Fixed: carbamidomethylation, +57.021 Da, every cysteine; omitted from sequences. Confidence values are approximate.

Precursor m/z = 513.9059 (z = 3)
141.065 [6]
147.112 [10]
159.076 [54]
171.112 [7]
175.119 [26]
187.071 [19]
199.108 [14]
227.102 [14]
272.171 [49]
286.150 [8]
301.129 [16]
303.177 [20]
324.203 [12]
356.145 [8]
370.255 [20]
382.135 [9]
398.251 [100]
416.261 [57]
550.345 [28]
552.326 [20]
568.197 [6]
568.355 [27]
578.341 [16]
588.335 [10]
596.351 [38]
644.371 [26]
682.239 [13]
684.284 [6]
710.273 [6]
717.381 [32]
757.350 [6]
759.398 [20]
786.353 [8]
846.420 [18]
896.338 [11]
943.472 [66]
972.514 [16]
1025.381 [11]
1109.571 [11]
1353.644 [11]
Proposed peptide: DADEHNVDEVLQR (confident, 99%)
Mods: none | Chemical formula: C62H98N20O26 | Monoisotopic mass: 1538.6961 Da | Precursor mass error: -0.2 ppm | Share of listed intensity explained: 49% | Bond coverage: 10 of 12 | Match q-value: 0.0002 | Source protein: Serine/threonine-protein kinase PRP4 homolog (prpf-4, Q19727) | Taxon: Caenorhabditis elegans | Residues whose order the peaks leave open: D1-A2, D3-E4
Peak assignments:
141.065 [6] [unassigned]
147.112 [10] [unassigned]
159.076 [54] [a2]
171.112 [7] [unassigned]
175.119 [26] [y1]
187.071 [19] [b2]
199.108 [14] [unassigned]
227.102 [14] [unassigned]
272.171 [49] [unassigned]
286.150 [8] [y2-NH3]
301.129 [16] [unassigned]
303.177 [20] [y2]
324.203 [12] [unassigned]
356.145 [8] [unassigned]
370.255 [20] [unassigned]
382.135 [9] [internal DEH]
398.251 [100] [y3-H2O]
416.261 [57] [y3]
550.345 [28] [unassigned]
552.326 [20] [unassigned]
568.197 [6] [b5]
568.355 [27] [unassigned]
578.341 [16] [unassigned]
588.335 [10] [unassigned]
596.351 [38] [unassigned]
644.371 [26] [y5]
682.239 [13] [b6]
684.284 [6] [unassigned]
710.273 [6] [unassigned]
717.381 [32] [unassigned]
757.350 [6] [unassigned]
759.398 [20] [y6]
786.353 [8] [unassigned]
846.420 [18] [unassigned]
896.338 [11] [b8]
943.472 [66] [unassigned]
972.514 [16] [y8]
1025.381 [11] [b9]
1109.571 [11] [y9]
1353.644 [11] [y11]

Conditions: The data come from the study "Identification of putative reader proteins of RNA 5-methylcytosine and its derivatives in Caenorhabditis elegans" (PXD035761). The sample was sourced from Caenorhabditis elegans. The sample: material: whole worm lysate, RNA bait pulldown; time: gravid adult; medium: NGM plates with E. coli HB101. For digestion, trypsin was used. The peptides were measured on Q Exactive. Fragments with a clear isotope pattern were recalculated as singly charged ions.